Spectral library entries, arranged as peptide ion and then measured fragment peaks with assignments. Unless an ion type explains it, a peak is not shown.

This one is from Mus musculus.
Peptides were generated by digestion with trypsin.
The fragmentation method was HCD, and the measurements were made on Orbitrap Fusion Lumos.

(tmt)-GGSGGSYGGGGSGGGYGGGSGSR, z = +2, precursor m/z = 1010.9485
[
136.076   16 (imm Y)
158.092   14 (y1-NH3)
175.119   37 (y1)
230.170   63 (intact tag)
287.192   16 (b1)
316.218   16 (a2)
344.213   19 (b2)
431.244   27 (b3)
545.287   21 (b5)
560.242   29 (y7-NH3)
577.270   20 (y7)
604.324   19 (a6)
632.320   74 (b6)
767.388   45 (a7)
795.383   46 (b7)
852.404   51 (b8)
909.424   22 (b9)
911.400   25 (y11)
966.447   38 (b10)
1001.943   100 (precursor-H2O++)
1023.469   29 (b11)
1055.448   25 (y13)
1082.502   21 (a12)
1110.503   27 (b12)
1112.465   19 (y14)
1167.524   18 (b13)
1169.492   25 (y15)
1224.538   21 (b14)
1226.514   91 (y16)
1281.564   43 (b15)
1389.580   32 (y17)
1416.633   34 (a16)
1444.629   43 (b16)
1533.634   22 (y19)
1590.644   36 (y20)
1702.724   21 (b20)
1734.703   28 (y22)
]
Reliability: 99%